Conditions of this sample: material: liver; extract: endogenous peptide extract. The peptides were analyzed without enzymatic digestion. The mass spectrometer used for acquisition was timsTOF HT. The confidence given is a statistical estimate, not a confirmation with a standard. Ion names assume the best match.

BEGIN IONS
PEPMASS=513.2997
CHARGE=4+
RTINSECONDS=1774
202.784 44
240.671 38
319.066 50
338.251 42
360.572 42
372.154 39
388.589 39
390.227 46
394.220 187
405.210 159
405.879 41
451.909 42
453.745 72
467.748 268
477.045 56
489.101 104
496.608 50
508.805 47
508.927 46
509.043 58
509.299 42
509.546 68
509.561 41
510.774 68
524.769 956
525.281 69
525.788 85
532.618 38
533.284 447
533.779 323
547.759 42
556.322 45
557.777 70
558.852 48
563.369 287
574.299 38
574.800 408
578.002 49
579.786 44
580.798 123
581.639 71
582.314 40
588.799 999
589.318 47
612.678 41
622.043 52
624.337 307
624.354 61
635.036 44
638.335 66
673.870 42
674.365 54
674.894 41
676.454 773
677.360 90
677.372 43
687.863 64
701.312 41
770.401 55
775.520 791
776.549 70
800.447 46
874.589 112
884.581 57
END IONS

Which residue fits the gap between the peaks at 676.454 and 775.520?
Subtraction gives 99.066, which matches the residue mass of valine (V) (99.068).

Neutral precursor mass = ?
In daltons, 2049.170, from (m/z − 1.00728) × 4.

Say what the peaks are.
mz,ion
563.369,y(4)+
676.454,y(5)+ +L
775.520,y(6)+ +V
874.589,y(7)+ +V
558.852,y(9)++ +NQ
556.322,y(14)+++
394.220,b(7)++
467.748,b(8)++ +F
524.769,b(9)++ +N
588.799,b(10)++ +Q
638.335,b(11)++ +V
687.863,b(12)++ +V
496.608,b(13)+++ +L
582.314,b(5)-NH3+
770.401,b(7)-NH3+
579.786,b(10)-H2O++
509.043,precursor-NH3++++
509.299,precursor-NH3++++ iso1
509.546,precursor-NH3++++ iso2

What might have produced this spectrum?
ARRTNSTFNQVVLKRLF [0.99]

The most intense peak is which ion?
It is b(10)++ at m/z 588.799: the first 10 residues (ARRTNSTFNQ), charge 2+.